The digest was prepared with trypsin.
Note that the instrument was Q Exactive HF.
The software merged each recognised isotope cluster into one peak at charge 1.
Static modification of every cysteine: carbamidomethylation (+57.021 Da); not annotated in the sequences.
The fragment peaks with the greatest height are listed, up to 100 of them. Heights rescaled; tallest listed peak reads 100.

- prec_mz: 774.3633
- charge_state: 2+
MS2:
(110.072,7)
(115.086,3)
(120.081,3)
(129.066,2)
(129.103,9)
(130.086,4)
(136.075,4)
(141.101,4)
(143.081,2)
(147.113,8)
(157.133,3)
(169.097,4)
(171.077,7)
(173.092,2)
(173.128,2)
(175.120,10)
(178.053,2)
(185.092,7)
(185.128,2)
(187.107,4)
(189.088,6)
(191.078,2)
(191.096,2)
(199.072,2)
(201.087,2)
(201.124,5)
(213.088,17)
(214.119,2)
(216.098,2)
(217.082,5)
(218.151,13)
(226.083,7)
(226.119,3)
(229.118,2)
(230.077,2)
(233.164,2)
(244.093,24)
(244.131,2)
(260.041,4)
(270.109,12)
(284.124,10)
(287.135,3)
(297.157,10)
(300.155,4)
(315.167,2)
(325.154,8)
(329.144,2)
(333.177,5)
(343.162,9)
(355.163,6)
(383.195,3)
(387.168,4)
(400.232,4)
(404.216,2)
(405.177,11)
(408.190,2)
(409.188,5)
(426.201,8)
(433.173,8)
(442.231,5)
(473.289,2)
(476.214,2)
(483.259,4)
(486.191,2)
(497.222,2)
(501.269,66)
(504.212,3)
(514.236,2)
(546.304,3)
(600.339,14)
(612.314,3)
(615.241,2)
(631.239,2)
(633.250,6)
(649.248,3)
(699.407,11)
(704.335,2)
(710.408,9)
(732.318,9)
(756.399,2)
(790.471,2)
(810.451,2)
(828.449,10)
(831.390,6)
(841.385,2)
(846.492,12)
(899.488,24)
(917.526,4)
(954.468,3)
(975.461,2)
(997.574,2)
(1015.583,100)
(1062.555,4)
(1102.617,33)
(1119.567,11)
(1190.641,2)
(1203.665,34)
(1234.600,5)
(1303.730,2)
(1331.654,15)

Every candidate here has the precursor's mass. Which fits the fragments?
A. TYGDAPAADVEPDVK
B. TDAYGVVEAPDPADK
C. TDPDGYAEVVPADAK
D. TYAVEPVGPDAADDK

(C)
Matched b and y ions by option: 1 for A, 4 for B, 16 for C and 1 for D.

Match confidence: 99%
Matched peaks: y5 501.269, y9 899.488, y13 1331.654, y6 600.339, y2 218.151, int PDG 270.109, y11 1119.567, y7 699.407, int PAD 284.124, y8 828.449, y1-H2O 129.103, int PDGY 433.173, y1 147.113, int PADA 355.163, a2 189.088, int PDGYAE 633.250, y2-NH3 201.124, y3 333.177, y12 1234.600, b2 217.082, y1-NH3 130.086, imm Y 136.075, y5-H2O 483.259, y10 1062.555, int AEV 300.155, b6 649.248, int VPAD 383.195, int PDGYA 504.212, b2-H2O 199.072, b5 486.191, y4 404.216, y3-H2O 315.167, b6-H2O 631.239